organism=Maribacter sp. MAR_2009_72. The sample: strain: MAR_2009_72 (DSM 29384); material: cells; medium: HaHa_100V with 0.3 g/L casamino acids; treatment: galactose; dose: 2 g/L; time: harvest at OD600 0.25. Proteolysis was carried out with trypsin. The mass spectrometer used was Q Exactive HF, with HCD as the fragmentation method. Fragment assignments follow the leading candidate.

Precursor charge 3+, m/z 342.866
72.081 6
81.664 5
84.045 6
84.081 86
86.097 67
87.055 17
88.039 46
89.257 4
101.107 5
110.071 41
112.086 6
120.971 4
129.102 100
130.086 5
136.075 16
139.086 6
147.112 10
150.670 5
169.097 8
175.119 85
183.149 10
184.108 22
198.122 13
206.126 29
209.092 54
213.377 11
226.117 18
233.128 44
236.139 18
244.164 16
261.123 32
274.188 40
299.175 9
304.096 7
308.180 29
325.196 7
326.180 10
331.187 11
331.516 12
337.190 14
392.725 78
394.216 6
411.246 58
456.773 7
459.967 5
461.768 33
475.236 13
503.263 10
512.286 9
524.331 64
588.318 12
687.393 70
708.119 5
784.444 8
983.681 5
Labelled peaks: y1 +R (175.119) | y2 +V (274.188) | y3 +H (411.246) | y3^2 (206.126) | y4 +L (524.331) | y5 +Y (687.393) | y6 +P (784.444) | y6^2 (392.725) | y7^2 +K (456.773) | b4 (503.263) | y3-17 (394.216) | b2-17 (226.117) | a1 (87.055) | parent-17^3 (337.190) | PY-28 internal (233.128) | PY internal (261.123) | Imm-V (72.081) | Imm-K-17 (84.081) | Imm-L/I (86.097) | Imm-K (101.107) | Imm-H (110.071) | Imm-R-17 (112.086) | Imm-Y (136.075)
Top hit: NKPYLHVR, confident
Calculated mass: 1025.5770 Da
Explained intensity: 61%
Bond coverage: 7 of 7
Order not fixed by the main ion series: none